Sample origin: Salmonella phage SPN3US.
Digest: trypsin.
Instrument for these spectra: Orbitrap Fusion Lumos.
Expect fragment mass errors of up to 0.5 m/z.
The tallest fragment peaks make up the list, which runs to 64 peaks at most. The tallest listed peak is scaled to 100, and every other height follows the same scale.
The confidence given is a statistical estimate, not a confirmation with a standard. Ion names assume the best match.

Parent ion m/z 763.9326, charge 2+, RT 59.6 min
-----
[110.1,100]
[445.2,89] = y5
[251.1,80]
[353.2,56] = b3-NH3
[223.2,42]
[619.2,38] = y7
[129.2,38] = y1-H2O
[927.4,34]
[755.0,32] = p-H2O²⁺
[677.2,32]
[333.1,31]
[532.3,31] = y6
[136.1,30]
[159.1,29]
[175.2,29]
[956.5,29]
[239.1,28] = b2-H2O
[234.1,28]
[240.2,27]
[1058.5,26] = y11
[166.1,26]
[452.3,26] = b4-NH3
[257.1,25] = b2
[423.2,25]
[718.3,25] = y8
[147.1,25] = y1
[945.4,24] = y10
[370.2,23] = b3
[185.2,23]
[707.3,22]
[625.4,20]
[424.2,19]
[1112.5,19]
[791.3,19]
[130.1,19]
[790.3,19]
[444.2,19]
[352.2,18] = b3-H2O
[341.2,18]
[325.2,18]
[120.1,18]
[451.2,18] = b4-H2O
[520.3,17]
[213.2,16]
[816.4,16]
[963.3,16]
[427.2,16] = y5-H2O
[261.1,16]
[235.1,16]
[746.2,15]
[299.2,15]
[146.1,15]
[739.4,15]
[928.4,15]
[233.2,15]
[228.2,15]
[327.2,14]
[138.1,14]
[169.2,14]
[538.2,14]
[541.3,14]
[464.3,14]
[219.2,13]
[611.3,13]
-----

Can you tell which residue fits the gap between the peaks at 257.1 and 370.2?
With a residue mass of 113.1, leucine or isoleucine (L/I) matches the gap of 113.1.

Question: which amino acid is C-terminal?
Lysine, i.e. K.

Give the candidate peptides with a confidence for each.
QQLVLNLVSSPGSGK
How sure: 0.99
Not ruled out: none found

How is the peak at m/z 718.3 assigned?
That peak, m/z 718.3, is y8: the last 8 residues (VSSPGSGK), charge 1+.